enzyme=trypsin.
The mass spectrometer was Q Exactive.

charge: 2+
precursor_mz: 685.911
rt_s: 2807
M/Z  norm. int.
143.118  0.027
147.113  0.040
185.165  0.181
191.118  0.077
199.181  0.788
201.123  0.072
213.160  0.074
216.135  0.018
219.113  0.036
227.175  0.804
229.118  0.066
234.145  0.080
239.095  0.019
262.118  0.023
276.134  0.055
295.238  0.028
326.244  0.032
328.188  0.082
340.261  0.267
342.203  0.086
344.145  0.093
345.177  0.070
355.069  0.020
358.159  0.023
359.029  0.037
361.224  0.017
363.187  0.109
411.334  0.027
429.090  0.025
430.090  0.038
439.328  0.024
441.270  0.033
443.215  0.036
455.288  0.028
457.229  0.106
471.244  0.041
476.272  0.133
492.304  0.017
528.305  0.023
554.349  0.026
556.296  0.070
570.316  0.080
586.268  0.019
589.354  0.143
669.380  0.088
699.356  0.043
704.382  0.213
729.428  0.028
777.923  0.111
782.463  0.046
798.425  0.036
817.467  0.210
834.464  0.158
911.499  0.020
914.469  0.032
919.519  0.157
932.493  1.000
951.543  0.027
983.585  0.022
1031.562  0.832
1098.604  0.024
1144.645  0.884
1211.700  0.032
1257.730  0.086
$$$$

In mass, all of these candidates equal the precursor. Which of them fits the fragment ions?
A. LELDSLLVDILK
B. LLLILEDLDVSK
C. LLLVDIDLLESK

Option C.

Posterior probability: 0.99
Identified fragments:
y1	147.113
internal-LV-CO	185.165
a2	199.181
internal-DI-CO	201.123
internal-LV	213.160
y2-H2O	216.135
b2	227.175
internal-DI	229.118
y2	234.145
internal-LLV	326.244
internal-LVD	328.188
b3	340.261
internal-IDL	342.203
internal-DID	344.145
y3-H2O	345.177
y3	363.187
a4	411.334
b4	439.328
internal-LLVD	441.270
internal-VDID	443.215
internal-IDLL	455.288
internal-DIDL	457.229
internal-DLLE	471.244
y4	476.272
b5	554.349
y5	589.354
y6	704.382
b7	782.463
y7	817.467
y8	932.493
y9	1031.562
y10	1144.645
y11	1257.730